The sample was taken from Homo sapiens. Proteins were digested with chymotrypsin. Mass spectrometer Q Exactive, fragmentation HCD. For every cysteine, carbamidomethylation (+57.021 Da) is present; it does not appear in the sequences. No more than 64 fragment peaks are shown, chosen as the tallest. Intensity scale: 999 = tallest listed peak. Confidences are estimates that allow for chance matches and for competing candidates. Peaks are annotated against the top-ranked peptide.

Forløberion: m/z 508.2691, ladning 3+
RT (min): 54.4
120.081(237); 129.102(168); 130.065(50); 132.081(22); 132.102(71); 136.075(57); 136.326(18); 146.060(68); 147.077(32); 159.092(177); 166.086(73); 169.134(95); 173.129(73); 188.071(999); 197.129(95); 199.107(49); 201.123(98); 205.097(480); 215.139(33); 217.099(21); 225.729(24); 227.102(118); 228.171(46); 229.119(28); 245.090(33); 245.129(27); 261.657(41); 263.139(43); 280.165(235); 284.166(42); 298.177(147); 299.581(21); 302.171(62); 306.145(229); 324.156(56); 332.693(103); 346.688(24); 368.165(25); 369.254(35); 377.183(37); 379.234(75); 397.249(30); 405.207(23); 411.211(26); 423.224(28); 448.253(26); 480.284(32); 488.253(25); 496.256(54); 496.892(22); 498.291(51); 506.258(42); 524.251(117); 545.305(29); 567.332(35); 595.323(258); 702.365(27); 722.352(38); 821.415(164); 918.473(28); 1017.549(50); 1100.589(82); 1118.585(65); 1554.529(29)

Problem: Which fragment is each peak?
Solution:
205.10	y1
306.15	y2
405.21	y3
506.26	y4
228.17	b2
448.25	b4
595.32	b5
346.69	b6(2+)
821.42	b7
411.21	b7(2+)
918.47	b8
1017.55	b9
1118.59	b10
488.25	y4-18
1100.59	b10-18
280.17	internal-PVT-18
298.18	internal-PVT
302.17	internal-TVT
324.16	internal-PEP
423.22	internal-PEPV
496.26	internal-KGYF
498.29	internal-PVTVT
120.08	imm F
136.08	imm Y
159.09	imm W

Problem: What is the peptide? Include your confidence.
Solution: {"VKGYFPEPVTVTW": 0.99}

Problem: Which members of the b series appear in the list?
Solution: b2, b4, b5, b6, b7, b8, b9 and b10.